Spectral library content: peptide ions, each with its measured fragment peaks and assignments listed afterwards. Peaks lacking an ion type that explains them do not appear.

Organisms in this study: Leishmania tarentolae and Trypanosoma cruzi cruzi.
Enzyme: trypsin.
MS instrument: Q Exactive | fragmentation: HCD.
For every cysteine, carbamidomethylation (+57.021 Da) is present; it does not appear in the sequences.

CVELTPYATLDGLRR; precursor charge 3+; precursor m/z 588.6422
133.043(174) [a1]
136.076(136) [Imm-Y]
175.119(251) [y1]
187.145(37) [int LT-CO]
215.139(107) [int LT]
232.111(999) [a2]
243.133(35) [int EL]
260.107(272) [b2]
389.149(157) [b3]
484.297(36) [y4-NH3]
501.326(158) [y4]
581.320(100) [y10^2]
631.846(63) [y11^2]
661.318(49) [int PYATLD]
688.392(45) [y12^2]
743.901(49) [y13-H2O^2]
752.911(135) [y13^2]
802.440(28) [y14^2]
884.503(26) [y8-NH3]
1144.620(31) [y10-NH3]
Match confidence: very high, 99%